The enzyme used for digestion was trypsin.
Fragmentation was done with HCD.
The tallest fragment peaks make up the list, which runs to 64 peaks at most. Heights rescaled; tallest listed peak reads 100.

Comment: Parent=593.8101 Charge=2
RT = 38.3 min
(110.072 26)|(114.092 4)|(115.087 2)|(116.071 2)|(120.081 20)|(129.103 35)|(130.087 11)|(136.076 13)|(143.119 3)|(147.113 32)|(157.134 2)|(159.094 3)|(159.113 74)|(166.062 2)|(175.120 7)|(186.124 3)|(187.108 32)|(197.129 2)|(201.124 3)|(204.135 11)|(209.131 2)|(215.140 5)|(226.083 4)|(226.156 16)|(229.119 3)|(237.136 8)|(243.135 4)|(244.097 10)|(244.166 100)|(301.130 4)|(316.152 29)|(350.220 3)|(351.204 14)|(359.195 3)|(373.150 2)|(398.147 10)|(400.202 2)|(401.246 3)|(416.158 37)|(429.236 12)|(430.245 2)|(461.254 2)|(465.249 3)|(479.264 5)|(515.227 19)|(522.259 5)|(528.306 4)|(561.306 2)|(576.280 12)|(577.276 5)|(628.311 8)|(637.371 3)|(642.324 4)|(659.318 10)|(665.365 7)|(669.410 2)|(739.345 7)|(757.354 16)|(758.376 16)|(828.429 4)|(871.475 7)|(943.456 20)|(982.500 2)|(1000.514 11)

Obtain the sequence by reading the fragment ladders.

Converting the precursor at m/z 593.8101 (2+) to neutral mass gives 1185.606 Da.

We read the y series from the C-terminus, starting from water plus a proton (19.018):
y1 147.113: +128.095 = K
y2 244.166: +97.053 = P
y3 359.195: +115.029 = D
y4 522.259: +163.064 = Y
y5 659.318: +137.059 = H
y7 871.475: +212.157 = possibly L/I + V (order not shown)
y8 1000.514: +129.039 = E
MH+ exceeds the last y ion by 186.10, corresponding to possibly W, or S + V (order not shown)

b fragments, read from the N-terminus, starting with one proton (1.007):
b2 187.108: +186.101 = possibly S + V (order not shown)
b3 316.152: +129.044 = E
b4 429.236: +113.084 = L/I
b5 528.306: +99.070 = V
b6 665.365: +137.059 = H
b7 828.429: +163.064 = Y
b8 943.456: +115.027 = D
From the final b ion to the full peptide (MH+, water subtracted): 225.15 = possibly K + P (order not shown)

What the steps support is [186.101]ELVHYDPK; they leave the rest open. Leu and Ile weigh the same, so both are written L.

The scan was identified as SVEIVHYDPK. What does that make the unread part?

186.101 = SV (calculated 186.100)
Calculated mass 1185.603 Da; observed 1185.606 Da.

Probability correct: 99%
Peaks accounted for: 110.072 [immonium H], 129.103 [y1-H2O], 130.087 [y1-NH3], 136.076 [immonium Y], 147.113 [y1], 159.113 [a2], 187.108 [b2], 201.124 [internal VE-CO], 215.140 [internal EI-CO], 226.156 [y2-H2O], 229.119 [internal VE], 237.136 [internal VH], 243.135 [internal EI], 244.166 [y2], 301.130 [internal HY], 316.152 [b3], 350.220 [internal IVH], 359.195 [y3], 400.202 [internal VHY], 416.158 [internal HYD], 429.236 [b4], 479.264 [internal EIVH], 515.227 [internal VHYD], 522.259 [y4], 528.306 [b5], 637.371 [a6], 659.318 [y5], 665.365 [b6], 828.429 [b7], 871.475 [y7], 943.456 [b8], 982.500 [y8-H2O], 1000.514 [y8]